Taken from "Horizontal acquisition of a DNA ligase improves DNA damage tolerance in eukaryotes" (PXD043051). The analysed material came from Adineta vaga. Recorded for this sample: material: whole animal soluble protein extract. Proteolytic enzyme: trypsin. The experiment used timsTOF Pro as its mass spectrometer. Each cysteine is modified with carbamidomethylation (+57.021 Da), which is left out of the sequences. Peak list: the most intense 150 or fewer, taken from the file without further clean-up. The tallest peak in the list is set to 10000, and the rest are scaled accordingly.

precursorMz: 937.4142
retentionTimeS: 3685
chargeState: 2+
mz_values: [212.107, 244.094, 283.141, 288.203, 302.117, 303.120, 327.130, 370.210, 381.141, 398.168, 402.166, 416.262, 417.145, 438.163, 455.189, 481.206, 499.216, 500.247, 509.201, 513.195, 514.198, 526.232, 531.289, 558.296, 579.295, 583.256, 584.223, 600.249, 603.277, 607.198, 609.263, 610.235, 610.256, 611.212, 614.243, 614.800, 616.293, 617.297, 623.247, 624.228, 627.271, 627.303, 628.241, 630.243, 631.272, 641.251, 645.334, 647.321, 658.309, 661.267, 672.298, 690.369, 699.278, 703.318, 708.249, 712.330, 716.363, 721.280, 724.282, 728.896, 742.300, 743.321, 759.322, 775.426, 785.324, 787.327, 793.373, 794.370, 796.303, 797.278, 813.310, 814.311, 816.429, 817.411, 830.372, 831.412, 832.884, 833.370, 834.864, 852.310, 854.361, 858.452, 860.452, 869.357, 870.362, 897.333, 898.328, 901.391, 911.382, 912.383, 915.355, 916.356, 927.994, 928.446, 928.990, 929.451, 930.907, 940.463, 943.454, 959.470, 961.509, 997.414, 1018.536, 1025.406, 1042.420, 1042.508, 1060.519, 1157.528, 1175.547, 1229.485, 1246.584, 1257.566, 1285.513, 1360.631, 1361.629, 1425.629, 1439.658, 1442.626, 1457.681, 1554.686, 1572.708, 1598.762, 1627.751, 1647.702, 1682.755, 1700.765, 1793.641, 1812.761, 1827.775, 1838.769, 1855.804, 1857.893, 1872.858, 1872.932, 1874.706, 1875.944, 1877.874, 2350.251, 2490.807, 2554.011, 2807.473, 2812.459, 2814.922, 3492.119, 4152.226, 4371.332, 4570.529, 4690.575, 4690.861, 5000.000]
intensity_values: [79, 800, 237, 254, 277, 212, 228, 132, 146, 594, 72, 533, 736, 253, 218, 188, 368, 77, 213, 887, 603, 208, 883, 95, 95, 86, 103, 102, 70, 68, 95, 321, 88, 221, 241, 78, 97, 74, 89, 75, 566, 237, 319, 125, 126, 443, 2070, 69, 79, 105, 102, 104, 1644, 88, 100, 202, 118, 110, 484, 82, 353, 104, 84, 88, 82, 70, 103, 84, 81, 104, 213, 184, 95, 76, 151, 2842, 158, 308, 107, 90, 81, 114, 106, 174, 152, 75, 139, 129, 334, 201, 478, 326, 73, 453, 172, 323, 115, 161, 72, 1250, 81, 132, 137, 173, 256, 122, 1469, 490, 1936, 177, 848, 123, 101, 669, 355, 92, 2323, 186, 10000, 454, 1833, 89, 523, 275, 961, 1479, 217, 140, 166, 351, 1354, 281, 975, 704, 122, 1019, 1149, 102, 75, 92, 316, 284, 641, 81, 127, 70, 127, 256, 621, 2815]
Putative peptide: (+42.01)-MQDPNADTQWNDQLR, 99%
Mods: acetylation on the N-terminus
Molecular formula: C77H116N24O29S
Theoretical neutral mass: 1872.8061 Da
Cleavages seen: 13 of 14
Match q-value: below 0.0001
Order not fixed by the main ion series: L14-R15
Assignments: 288.203: y(2), 416.262: y(3), 531.289: y(4), 645.334: y(5), 831.412: y(6), 959.470: y(7), 1060.519: y(8), 1175.547: y(9), 1246.584: y(10), 1360.631: y(11), 1457.681: y(12), 1572.708: y(13), 1700.765: y(14), 302.117: b(2), 417.145: b(3), 628.241: b(5), 699.278: b(6), 915.355: b(8), 1229.485: b(10), 1042.508: y(8)-H2O, 1157.528: y(9)-H2O, 672.298: y(11)-NH3++, 1439.658: y(12)-H2O, 1554.686: y(13)-H2O, 1682.755: y(14)-H2O, 610.235: b(5)-H2O, 611.212: b(5)-NH3, 797.278: b(7)-NH3, 898.328: b(8)-NH3, 1025.406: b(9)-H2O, 600.249: a(5), 244.094: int. QD, 283.141: int. PNA, 327.130: int. DPN, 398.168: int. DPNA, 402.166: int. NADT, 455.189: int. QDPN, 499.216: int. PNADT, 627.271: int. PNADTQ, 916.356: b(8) 13C, 1361.629: y(11) 13C